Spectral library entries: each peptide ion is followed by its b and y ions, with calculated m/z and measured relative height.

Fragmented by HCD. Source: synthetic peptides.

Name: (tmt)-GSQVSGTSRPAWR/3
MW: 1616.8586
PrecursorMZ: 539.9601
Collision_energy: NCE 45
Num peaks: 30
175.119 70 y1
265.148 5 y4^2
287.192 13 b1
343.198 1 y5^2
361.198 7 y2
374.224 36 b2
386.714 2 y6^2
432.235 8 y3
437.238 1 y7^2
465.749 1 y8^2
502.282 100 b3
509.265 3 y9^2
529.288 62 y4
545.296 4 b9^2
558.799 2 y10^2
593.823 1 b10^2
601.351 21 b4
622.828 2 y11^2
629.341 5 b11^2
666.344 2 y12^2
685.389 1 y5
688.383 10 b5
722.381 5 b12^2
745.404 9 b6
772.421 1 y6
846.452 3 b7
930.490 2 y8
933.484 3 b8
1017.522 5 y9
1116.591 1 y10

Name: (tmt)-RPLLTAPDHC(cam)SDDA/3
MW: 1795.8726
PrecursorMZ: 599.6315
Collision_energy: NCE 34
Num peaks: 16
193.639 1 b1^2
205.082 3 y2
355.250 1 b4^2
386.271 1 b1
405.774 4 b5^2
441.292 8 b6^2
547.332 100 b8^2
567.172 3 y5
615.861 27 b9^2
695.877 2 b10^2
704.230 2 y6
796.906 1 b12^2
810.540 1 b5
881.577 3 b6
916.310 2 y8
1093.657 4 b8

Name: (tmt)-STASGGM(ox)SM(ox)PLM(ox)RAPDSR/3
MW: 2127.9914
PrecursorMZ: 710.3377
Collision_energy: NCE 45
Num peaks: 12
175.119 13 y1
262.151 100 y2
317.202 6 b1
351.188 1 y6^2
418.250 6 b2
474.231 5 y4
489.287 8 b3
545.268 6 y5
576.319 6 b4
633.341 5 b5
690.362 15 b6
924.429 1 b8

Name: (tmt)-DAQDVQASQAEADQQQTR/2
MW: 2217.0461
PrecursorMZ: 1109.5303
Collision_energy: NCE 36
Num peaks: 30
175.119 14 y1
276.167 3 y2
345.197 40 b1
416.234 19 b2
532.284 4 y4
544.293 16 b3
659.320 100 b4
660.342 81 y5
758.388 32 b5
775.369 8 y6
846.406 21 y7
886.447 38 b6
957.484 24 b7
975.449 4 y8
1044.516 12 b8
1046.486 14 y9
1172.574 5 b9
1174.545 11 y10
1243.612 9 b10
1261.577 28 y11
1332.614 27 y12
1372.654 10 b11
1443.691 10 b12
1460.672 18 y13
1558.718 17 b13
1559.741 38 y14
1674.768 11 y15
1686.777 3 b14
1802.826 3 y16
1873.864 10 y17

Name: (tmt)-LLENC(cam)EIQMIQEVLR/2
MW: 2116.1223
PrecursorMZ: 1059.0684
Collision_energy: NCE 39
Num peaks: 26
175.119 53 y1
288.203 10 y2
343.254 100 b1
387.271 25 y3
456.338 42 b2
516.314 9 y4
585.381 36 b3
644.373 12 y5
699.424 22 b4
757.457 10 y6
859.455 17 b5
888.497 12 y7
988.497 55 b6
1016.556 13 y8
1101.581 26 b7
1129.640 20 y9
1229.640 25 b8
1258.682 8 y10
1360.680 10 b9
1418.713 10 y11
1473.764 4 b10
1532.756 18 y12
1601.823 1 b11
1661.799 11 y13
1774.883 12 y14
1943.018 5 b14

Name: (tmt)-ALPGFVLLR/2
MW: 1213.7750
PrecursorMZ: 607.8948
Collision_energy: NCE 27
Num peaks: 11
175.119 53 y1
301.207 35 b1
414.291 96 b2
568.366 5 b4
704.445 5 y6
715.434 14 b5
801.498 100 y7
814.502 33 b6
914.582 34 y8
927.586 37 b7
1040.671 40 b8

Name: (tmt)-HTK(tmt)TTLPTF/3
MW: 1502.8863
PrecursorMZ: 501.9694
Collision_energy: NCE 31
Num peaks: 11
166.086 16 y1
267.134 7 y2
364.187 15 y3
367.229 4 b1
413.271 5 b3^2
463.795 7 b4^2
514.319 73 b5^2
570.861 100 b6^2
619.387 4 b7^2
669.911 15 b8^2
1027.630 1 b5

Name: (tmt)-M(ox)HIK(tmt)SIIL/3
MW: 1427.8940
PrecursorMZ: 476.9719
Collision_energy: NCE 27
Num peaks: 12
132.102 14 y1
245.186 40 y2
257.636 11 b2^2
314.178 10 b3^2
377.206 3 b1
445.302 2 y4
492.807 35 b4^2
514.265 19 b2
536.323 33 b5^2
592.865 100 b6^2
649.407 24 b7^2
802.560 10 y5

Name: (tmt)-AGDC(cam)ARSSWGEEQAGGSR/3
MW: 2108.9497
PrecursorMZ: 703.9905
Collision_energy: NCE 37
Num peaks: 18
175.119 2 y1
376.194 2 y4
430.716 2 b6^2
447.231 2 y5
473.256 5 b3
575.290 2 y6
633.286 1 b4
704.323 100 b5
768.341 3 b12^2
819.358 8 y15^2
832.370 3 b13^2
833.375 2 y8
890.396 4 y9
896.400 1 b15^2
905.382 2 y17^2
924.910 1 b16^2
968.426 2 b17^2
1076.476 1 y10

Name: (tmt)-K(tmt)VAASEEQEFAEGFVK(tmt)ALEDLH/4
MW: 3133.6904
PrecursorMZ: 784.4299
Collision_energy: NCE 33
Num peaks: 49
156.077 100 y1
269.161 44 y2
294.218 4 b1^2
343.752 4 b2^2
379.270 7 b3^2
384.188 11 y3
414.789 9 b4^2
458.305 6 b5^2
513.230 9 y4
522.826 15 b6^2
527.808 4 y7^2
577.343 3 y8^2
587.348 23 b7^2
626.314 4 y5
650.877 5 y9^2
651.377 34 b8^2
679.388 10 y10^2
697.352 8 y6
715.898 85 b9^2
743.909 5 y11^2
757.534 1 b3
779.427 8 y12^2
789.432 46 b10^2
813.456 19 b16^3
824.951 32 b11^2
828.571 2 b4
837.135 17 b17^3
852.962 7 y13^2
874.830 6 b18^3
889.472 25 b12^2
917.483 5 y14^2
917.844 5 b19^3
917.983 15 b13^2
956.186 46 b20^3
981.512 1 y15^2
991.517 7 b14^2
993.881 15 b21^3
1041.051 4 b15^2
1044.645 2 b6
1046.033 2 y16^2
1054.609 6 y7
1153.678 3 y8
1154.071 2 y18^2
1173.688 2 b7
1219.680 4 b16^2
1301.747 2 b8
1357.768 3 y10
1433.776 1 b20^2
1486.810 1 y11

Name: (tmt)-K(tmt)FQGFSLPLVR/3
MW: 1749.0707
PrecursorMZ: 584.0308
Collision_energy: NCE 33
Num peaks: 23
175.119 89 y1
242.666 1 y4^2
274.187 4 y2
294.218 21 b1^2
367.752 15 b2^2
431.781 42 b3^2
460.292 15 b4^2
484.324 19 y4
533.826 18 b5^2
577.342 55 b6^2
587.428 5 b1
597.408 25 y5
633.884 100 b7^2
682.411 11 b8^2
684.440 13 y6
738.953 52 b9^2
788.487 16 b10^2
831.509 5 y7
888.530 19 y8
1016.589 5 y9
1153.677 2 b6
1163.657 6 y10
1266.761 3 b7

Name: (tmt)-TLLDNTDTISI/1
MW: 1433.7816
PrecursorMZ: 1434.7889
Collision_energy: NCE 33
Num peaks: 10
331.218 28 b1
444.302 44 b2
557.386 35 b3
672.413 100 b4
786.456 28 b5
887.504 16 b6
1002.531 75 b7
1103.578 45 b8
1216.662 25 b9
1303.694 10 b10

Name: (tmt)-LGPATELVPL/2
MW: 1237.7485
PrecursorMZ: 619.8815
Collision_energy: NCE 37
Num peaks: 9
229.155 100 y2
328.223 2 y3
343.254 9 b1
400.276 7 b2
568.366 8 b4
669.413 7 b5
798.456 63 b6
911.540 49 b7
1010.608 17 b8